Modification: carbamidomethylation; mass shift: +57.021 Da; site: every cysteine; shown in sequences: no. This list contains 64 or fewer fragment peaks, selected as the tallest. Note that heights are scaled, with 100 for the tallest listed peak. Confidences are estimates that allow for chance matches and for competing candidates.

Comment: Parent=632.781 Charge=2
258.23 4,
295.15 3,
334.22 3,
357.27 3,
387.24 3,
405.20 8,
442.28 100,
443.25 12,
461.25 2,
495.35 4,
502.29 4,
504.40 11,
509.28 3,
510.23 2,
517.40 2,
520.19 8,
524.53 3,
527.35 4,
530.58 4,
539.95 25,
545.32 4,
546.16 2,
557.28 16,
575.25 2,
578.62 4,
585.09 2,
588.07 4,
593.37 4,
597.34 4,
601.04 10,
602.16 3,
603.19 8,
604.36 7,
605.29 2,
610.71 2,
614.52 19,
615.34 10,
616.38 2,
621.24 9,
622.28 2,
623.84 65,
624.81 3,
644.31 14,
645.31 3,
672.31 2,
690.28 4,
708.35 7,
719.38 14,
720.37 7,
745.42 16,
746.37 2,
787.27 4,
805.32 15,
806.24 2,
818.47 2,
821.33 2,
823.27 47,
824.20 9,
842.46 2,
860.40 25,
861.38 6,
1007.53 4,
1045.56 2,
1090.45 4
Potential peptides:
#1 ADAM[+15.9949]DTSDRPGL (confidence 75%)
#2 ADAM[+15.9949]DTSDPRGL (confidence 25%)
Two adjacent residues could be the other way round.
Interpreted peaks (best match):
258.23: b3
387.24: b4-H2O
405.20: b4
442.28: y4
443.25: y4 iso1
502.29: b5-H2O
504.40: y9 2+
520.19: b5
539.95: y10 2+
557.28: y5
597.34: y11 2+
603.19: b6-H2O
621.24: b6
622.28: b6 iso1
623.84: parent-H2O 2+
644.31: y6
645.31: y6 iso1
690.28: b7-H2O
708.35: b7
745.42: y7
746.37: y7 iso1
805.32: b8-H2O
806.24: b8-H2O iso1
823.27: b8
824.20: b8 iso1
842.46: y8-H2O
860.40: y8
861.38: y8 iso1
1007.53: y9

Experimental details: Sample details: run type: standard; material: synthetic tryptic peptide pool. Which instrument and fragmentation? Orbitrap Fusion ETD and CID. Low-resolution MS/MS; allow 0.5 m/z on fragment masses. Sample: chemically synthesised peptides.